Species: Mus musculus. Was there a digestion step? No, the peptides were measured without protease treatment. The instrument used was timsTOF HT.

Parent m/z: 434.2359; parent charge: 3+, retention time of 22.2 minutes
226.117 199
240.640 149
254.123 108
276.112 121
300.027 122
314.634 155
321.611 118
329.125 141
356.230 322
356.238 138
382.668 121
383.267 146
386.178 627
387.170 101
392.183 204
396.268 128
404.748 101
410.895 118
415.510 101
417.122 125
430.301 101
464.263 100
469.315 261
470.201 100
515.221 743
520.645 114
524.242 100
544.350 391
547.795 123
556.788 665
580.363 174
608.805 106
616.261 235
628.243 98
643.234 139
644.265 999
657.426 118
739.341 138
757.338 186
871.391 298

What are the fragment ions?
430.301 (y4); 544.350 (y5); 657.426 (y6); 386.178 (b3); 515.221 (b4); 644.265 (b5); 757.338 (b6); 871.391 (b7); 556.788 (b9²⁺); 254.123 (b2-NH3); 739.341 (b6-H2O); 356.230 (int LNK); 469.315 (int LNKL)

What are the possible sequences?
RNDEELNKLLG (secure)

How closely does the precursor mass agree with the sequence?
The theoretical value, m/z 434.2334, yields a relative error of +5.8 ppm.